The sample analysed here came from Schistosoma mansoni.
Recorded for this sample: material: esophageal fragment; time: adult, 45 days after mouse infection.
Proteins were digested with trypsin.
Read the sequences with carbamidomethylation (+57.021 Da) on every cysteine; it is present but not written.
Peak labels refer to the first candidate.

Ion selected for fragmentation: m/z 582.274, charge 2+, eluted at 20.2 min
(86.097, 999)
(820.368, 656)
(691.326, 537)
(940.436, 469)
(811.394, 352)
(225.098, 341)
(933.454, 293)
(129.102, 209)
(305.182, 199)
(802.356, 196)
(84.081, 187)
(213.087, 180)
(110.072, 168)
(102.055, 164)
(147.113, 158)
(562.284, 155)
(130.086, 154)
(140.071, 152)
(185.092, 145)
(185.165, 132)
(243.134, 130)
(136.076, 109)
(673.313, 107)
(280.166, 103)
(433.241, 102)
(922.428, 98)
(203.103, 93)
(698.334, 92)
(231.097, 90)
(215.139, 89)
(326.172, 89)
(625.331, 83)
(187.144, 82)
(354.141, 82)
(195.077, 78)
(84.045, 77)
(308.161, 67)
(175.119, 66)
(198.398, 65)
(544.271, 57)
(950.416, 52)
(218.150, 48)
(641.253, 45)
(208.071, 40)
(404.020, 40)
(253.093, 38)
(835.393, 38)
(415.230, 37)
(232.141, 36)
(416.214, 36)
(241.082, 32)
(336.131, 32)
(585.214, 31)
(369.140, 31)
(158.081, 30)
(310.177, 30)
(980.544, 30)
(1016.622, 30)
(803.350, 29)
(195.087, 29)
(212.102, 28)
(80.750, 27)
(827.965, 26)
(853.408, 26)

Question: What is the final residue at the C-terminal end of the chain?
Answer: Lysine [K].

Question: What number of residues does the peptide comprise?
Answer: A total of 10 residues.

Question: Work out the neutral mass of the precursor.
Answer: It is 1162.533 Da, since (m/z − 1.00728) × 2 gives that value.

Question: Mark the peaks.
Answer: y_1 147.113 | y_2 218.150 | y_3 305.182 | y_4 433.241 | y_5 562.284 | y_6 691.326 | y_7 820.368 | y_8 933.454 | b_2 231.097 | y_1-H2O 129.102 | y_1-NH3 130.086 | y_4-H2O 415.230 | y_4-NH3 416.214 | y_5-H2O 544.271 | y_6-H2O 673.313 | y_7-H2O 802.356 | b_2-H2O 213.087 | b_3-H2O 326.172 | a_1 102.055 | a_2 203.103 | int. TL-CO 187.144 | int. TL 215.139 | int. LE 243.134 | Imm-E-H2O 84.045 | Imm-K-NH3 84.081 | Imm-L/I 86.097

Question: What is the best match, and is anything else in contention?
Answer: ETLEEEQSAK (high, 99%)

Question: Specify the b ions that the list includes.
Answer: b2.

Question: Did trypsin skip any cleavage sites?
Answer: There are none.